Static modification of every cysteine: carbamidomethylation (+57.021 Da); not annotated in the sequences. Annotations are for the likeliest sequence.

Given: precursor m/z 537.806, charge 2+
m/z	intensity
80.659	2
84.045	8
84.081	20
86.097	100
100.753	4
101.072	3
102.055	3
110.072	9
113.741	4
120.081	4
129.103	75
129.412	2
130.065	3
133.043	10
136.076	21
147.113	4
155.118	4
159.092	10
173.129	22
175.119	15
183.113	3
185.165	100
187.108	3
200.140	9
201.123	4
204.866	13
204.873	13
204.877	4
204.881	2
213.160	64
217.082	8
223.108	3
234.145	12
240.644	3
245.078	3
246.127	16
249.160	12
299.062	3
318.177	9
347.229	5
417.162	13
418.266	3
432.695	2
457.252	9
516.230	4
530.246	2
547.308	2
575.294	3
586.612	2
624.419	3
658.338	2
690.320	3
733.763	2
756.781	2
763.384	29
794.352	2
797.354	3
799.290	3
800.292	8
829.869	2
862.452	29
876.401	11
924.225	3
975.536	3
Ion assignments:
ion	m/z
y1	147.113
y2	234.145
y3	347.229
y4	418.266
y5	547.308
y7	763.384
y8	862.452
y9	975.536
b2	213.160
y1-H2O	129.103
y6-H2O	658.338
a2	185.165
internal-IS-CO	173.129
internal-IS-H2O	183.113
internal-VS	187.108
internal-IS	201.123
internal-SE	217.082
internal-SEEA	417.162
Imm-E-H2O	84.045
Imm-K-NH3	84.081
Imm-L/I	86.097
Imm-E	102.055
Match: VLVSEEAISK
Estimated confidence: 0.99
PTMs: none
Molecular formula: C47H83N11O17
Cleavages seen: 8 of 9
Observed mass: 1073.597 Da
Cleavage: one end was not made by the enzyme
Order not shown by the fragments: S4-E5

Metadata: The enzyme used for digestion was trypsin. Instrument for these spectra: Q Exactive.